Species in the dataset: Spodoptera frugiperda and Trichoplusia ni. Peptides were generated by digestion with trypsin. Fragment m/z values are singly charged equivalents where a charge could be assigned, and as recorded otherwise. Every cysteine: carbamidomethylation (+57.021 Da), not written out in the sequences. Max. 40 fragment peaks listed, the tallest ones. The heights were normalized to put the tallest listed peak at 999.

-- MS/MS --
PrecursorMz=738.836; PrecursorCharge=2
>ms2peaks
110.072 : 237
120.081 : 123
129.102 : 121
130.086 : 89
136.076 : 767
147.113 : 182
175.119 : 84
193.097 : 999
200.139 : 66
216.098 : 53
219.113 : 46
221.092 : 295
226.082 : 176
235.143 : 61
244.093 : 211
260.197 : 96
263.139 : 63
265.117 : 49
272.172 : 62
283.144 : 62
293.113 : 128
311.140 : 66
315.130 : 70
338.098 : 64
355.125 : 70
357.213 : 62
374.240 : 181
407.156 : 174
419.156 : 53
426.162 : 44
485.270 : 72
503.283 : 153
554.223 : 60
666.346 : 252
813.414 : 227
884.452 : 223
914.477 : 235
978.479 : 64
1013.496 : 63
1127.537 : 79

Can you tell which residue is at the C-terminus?
It is lysine (K).

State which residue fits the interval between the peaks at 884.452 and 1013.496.
Peak-to-peak difference 129.044; matches glutamate (E), residue mass 129.043.

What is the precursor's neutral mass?
Applying (m/z − 1.00728) × 2 yields 1475.657 Da.

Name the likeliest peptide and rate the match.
{"GYENEAFYENIK": "high"}

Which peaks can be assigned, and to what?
{"120.08": "immonium F", "129.10": "y1-H2O", "130.09": "y1-NH3", "136.08": "immonium Y", "147.11": "y1", "193.10": "a2", "216.10": "internal EN-CO", "219.11": "internal AF", "221.09": "b2", "226.08": "internal EN-H2O", "244.09": "internal EN", "260.20": "y2", "265.12": "internal YE-CO", "283.14": "internal FY-CO", "293.11": "internal YE", "311.14": "internal FY", "315.13": "internal NEA", "357.21": "y3-NH3", "374.24": "y3", "407.16": "internal YEN", "485.27": "y4-H2O", "503.28": "y4", "554.22": "internal FYEN", "666.35": "y5", "813.41": "y6", "884.45": "y7", "1013.50": "y8", "1127.54": "y9"}

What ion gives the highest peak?
m/z 193.097 is assigned as a2, that is, the first 2 residues (GY), charge 1+, minus CO.

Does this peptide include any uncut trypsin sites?
There are none.